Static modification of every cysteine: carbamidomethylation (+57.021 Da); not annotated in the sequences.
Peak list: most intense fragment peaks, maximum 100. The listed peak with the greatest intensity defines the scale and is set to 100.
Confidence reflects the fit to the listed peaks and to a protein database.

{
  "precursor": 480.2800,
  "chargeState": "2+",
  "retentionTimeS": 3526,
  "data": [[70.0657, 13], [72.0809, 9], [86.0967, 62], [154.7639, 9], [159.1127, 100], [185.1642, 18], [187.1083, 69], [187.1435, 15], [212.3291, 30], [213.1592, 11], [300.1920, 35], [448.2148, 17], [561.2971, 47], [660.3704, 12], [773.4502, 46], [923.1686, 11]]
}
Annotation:
448.2148: y4
561.2971: y5
660.3704: y6
773.4502: y7
187.1083: b2
300.1920: b3
159.1127: a2
185.1642: int VL-CO
213.1592: int VL
72.0809: imm V
86.0967: imm L/I
Sequence: SVLVLSEGR
How sure: 0.99
PTMs: none
Chemical formula: C41H74N12O14
Calculated monoisotopic mass: 958.5447 Da
Precursor mass error: +0.7 ppm
Matched intensity: 85%
Cleavages seen: 4 of 8
Precursor neutral mass: 958.545 Da

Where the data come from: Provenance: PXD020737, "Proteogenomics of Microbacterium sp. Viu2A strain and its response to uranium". Sample organism: Microbacterium sp. Experimental condition: strain: Viu2A. The protease used was trypsin. Acquired on Q Exactive HF.